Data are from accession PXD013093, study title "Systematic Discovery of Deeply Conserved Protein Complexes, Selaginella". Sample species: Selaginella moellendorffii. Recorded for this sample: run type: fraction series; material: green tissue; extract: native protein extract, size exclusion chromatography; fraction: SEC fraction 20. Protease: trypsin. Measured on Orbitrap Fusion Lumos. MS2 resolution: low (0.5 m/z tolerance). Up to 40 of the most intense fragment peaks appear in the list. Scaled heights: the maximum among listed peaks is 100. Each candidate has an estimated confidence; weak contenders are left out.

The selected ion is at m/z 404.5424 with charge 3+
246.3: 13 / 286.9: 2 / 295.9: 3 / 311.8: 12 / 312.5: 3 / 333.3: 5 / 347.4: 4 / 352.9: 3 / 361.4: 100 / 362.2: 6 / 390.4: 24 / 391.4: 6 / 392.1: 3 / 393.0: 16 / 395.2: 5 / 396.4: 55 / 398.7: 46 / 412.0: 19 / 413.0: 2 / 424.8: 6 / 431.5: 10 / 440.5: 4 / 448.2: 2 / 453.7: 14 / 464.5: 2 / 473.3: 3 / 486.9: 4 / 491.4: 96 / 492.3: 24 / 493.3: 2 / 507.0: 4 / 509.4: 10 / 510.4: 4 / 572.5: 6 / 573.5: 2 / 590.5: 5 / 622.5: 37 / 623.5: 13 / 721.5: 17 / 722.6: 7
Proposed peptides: {"HEGANLVTGGTR": 0.99}
Mods: none
Monoisotopic mass: 1210.6054 Da
Precursor error: -0.1 ppm
Backbone bonds with an ion: 6 of 11
Protein's organism: Selaginella moellendorffii
Order taken from the database: H1-A4, G10-R12
Marked peaks: y5^2 or b5-18^2 at 246.3 | y6^2 at 295.9 | b6^2 at 311.8 | y3 at 333.3 | b7^2 at 361.4 | y4 at 390.4 | y4 isotope at 391.4 | b4 at 395.2 | parent-18^3 at 398.7 | b8^2 at 412.0 | b9-18^2 at 431.5 | b9^2 at 440.5 | y5 at 491.4 | b5 at 509.4 | y6-18 at 572.5 | y6-18 isotope at 573.5 | y6 at 590.5 | b6 at 622.5 | b6 isotope at 623.5 | b7 at 721.5 | b7 isotope at 722.6